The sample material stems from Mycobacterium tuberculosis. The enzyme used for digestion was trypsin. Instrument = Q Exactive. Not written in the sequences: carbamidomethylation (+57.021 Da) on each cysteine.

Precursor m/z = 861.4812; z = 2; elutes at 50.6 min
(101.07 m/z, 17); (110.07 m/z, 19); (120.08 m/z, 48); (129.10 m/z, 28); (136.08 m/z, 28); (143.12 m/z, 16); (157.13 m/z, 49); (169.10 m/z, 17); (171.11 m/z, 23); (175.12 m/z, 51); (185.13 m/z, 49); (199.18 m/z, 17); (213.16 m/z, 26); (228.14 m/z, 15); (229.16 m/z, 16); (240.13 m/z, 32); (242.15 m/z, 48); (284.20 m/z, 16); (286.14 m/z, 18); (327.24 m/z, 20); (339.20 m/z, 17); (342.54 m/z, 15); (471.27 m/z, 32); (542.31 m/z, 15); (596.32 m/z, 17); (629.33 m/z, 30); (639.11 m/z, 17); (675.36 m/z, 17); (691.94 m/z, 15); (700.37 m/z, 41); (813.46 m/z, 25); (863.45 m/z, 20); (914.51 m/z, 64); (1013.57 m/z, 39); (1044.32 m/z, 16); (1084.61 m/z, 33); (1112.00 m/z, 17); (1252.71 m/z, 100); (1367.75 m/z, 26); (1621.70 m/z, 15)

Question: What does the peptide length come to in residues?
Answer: Its length is 19 residues.

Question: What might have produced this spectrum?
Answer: ALGLDPAAVTIASAPAGAR
Reliability: near certain, 99%

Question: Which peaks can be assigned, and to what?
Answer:
143.12 internal LG-CO
157.13 a2+
169.10 internal PA
171.11 internal LG
175.12 y1+
185.13 b2+
240.13 internal PAA
242.15 b3+
284.20 internal LGL
339.20 internal PAAV
471.27 y5+
542.31 y6+
629.33 y7+
675.36 y15-H2O++
700.37 y8+
813.46 y9+
914.51 y10+
1013.57 y11+
1084.61 y12+
1252.71 y14+
1367.75 y15+

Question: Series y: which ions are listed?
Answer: y1, y5, y6, y7, y8, y9, y10, y11, y12, y14 and y15.